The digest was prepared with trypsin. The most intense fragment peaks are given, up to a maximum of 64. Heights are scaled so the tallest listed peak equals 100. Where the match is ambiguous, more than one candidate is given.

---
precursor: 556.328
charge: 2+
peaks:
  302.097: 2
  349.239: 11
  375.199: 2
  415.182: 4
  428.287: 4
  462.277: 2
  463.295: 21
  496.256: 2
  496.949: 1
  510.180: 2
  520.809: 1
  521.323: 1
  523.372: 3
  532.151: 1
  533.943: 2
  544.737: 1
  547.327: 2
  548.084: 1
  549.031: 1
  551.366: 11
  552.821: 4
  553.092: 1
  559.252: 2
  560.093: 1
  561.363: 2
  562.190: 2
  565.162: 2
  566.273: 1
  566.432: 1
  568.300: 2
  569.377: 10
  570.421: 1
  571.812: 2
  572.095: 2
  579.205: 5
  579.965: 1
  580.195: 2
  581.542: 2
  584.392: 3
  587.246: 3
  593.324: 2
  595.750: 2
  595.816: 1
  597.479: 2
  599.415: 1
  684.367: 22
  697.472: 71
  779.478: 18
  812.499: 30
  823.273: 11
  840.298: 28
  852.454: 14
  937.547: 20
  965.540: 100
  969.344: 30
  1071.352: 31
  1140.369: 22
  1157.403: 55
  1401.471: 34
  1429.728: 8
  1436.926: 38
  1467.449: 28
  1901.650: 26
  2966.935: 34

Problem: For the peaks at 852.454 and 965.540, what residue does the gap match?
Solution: gap=113.086; residue=leucine or isoleucine (L/I); residue mass=113.084

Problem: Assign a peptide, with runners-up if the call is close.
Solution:
#1 ADLDLRPALK | 99%

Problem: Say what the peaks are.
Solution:
  349.239 y6(2+)
  415.182 b4
  428.287 y4
  463.295 y8(2+)
  520.809 y9(2+)
  547.327 p-18(2+)
  584.392 y5
  684.367 b6
  697.472 y6
  812.499 y7
  852.454 b8
  937.547 a9
  965.540 b9